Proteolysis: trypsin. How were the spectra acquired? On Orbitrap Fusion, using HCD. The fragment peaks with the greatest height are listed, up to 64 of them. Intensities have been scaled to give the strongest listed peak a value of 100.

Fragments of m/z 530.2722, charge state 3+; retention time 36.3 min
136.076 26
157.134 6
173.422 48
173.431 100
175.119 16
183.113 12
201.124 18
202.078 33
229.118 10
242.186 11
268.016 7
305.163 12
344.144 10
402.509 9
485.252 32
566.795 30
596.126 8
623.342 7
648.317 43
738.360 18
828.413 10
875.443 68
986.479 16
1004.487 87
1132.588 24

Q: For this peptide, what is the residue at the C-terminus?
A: Arginine (R)

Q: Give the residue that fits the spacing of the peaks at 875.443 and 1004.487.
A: The interval measures 129.044 and matches glutamate (E), residue mass 129.043.

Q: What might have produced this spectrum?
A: {"IDDLKEGGIYYFR": 0.99}

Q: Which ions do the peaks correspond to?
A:
| m/z | ion |
|---|---|
| 1004.487 | y8+ |
| 875.443 | y7+ |
| 648.317 | y4+ |
| 485.252 | y3+ |
| 566.795 | y9++ |
| 136.076 | Imm-Y |
| 1132.588 | y9+ |
| 201.124 | a2+ |
| 738.360 | y12++ |
| 986.479 | y8-H2O+ |
| 175.119 | y1+ |
| 305.163 | y2-NH3+ |
| 242.186 | internal LK |
| 828.413 | b8+ |
| 229.118 | b2+ |
| 344.144 | b3+ |
| 623.342 | y10++ |

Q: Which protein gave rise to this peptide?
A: Titin isoform X1 (ttn.2, A0A1S3PNJ9, Salmo salar), residues 23704 to 23716.

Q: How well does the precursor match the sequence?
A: Compared with the calculated m/z (530.2717), the error amounts to +0.9 ppm.

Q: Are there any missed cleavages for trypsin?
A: Cleavage was missed after K5, for a total of 1.

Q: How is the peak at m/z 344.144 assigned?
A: m/z 344.144 is b3+: the first 3 residues (IDD), charge 1+.